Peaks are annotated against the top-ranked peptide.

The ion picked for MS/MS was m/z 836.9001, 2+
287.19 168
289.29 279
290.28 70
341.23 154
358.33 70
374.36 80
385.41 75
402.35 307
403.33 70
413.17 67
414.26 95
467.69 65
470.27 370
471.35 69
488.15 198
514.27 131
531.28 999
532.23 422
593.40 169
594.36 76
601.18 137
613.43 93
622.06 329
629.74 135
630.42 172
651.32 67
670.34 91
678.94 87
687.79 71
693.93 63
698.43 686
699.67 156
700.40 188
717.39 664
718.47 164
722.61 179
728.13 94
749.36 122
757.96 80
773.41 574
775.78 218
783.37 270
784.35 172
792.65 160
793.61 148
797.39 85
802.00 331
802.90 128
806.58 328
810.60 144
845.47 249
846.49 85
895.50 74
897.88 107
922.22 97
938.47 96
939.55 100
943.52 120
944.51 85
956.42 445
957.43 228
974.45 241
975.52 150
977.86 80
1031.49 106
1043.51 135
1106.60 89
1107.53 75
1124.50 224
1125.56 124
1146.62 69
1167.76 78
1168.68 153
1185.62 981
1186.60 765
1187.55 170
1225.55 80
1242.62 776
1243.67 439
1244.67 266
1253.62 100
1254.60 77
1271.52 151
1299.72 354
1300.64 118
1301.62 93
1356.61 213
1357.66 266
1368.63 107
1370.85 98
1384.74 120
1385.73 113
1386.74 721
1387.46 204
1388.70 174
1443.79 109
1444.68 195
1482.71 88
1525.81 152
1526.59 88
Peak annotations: b2 = 287.19, y2 = 289.29, y3 = 402.35, y3 isotope = 403.33, b4-H2O = 470.27, b4 = 488.15, y4-NH3 = 514.27, y4 = 531.28, y4 isotope = 532.23, y10++ = 593.40, y5 = 630.42, y12++ = 693.93, y6-NH3 = 700.40, y6 = 717.39, y6 isotope = 718.47, y13++ = 757.96, y7 = 845.47, y7 isotope = 846.49, b8-H2O = 938.47, b8 = 956.42, b8 isotope = 957.43, y8 = 974.45, y8 isotope = 975.52, b9 = 1043.51, b10-H2O = 1124.50, y10 = 1185.62, y10 isotope = 1186.60, b11-H2O = 1253.62, b11 = 1271.52, y11 = 1299.72, y11 isotope = 1300.64, y12-H2O = 1368.63, b12 = 1384.74, b12 isotope = 1385.73, y12 = 1386.74
First choice: (+57.02)-TQSNPNEQSVELNR
Match confidence: 80%

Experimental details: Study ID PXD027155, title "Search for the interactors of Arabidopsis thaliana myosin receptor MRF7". Sample: Arabidopsis thaliana. Sample details: strain: Col-0; material: whole seedlings; genotype: wild type; treatment: GFP-Trap pull-down; time: 2 weeks; medium: half-strength MS agar; extract: GFP-Trap co-immunoprecipitate, in-gel trypsin digest. The protease used was trypsin. Precursors were fragmented using CID; instrument: LTQ Orbitrap Velos. Expect fragment mass errors of up to 0.5 m/z.